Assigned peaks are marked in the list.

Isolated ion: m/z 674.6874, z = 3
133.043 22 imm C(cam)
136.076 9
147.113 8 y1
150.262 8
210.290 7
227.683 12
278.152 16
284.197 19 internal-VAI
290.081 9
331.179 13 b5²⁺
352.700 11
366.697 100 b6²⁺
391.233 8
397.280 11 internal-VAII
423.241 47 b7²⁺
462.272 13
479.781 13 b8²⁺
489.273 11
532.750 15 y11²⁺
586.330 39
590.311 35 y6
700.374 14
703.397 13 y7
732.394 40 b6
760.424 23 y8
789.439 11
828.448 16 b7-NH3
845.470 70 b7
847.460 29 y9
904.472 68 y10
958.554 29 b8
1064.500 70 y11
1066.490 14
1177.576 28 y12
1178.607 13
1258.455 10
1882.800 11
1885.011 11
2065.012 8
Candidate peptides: {"[Carbamyl]-HRPQVAIIC[Carbamidomethyl]GSGLGGLTDK": "45%"}
Neutral mass: 2021.040 Da

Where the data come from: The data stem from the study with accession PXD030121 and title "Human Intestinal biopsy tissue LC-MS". The origin of the sample is Homo sapiens. Sample details: material: colon biopsy tissue; clinical group: severe ulcerative colitis; treatment: none (no infliximab history). Proteins were cut into peptides with trypsin. The fragmentation method was HCD, and the measurements were made on Orbitrap Exploris 480.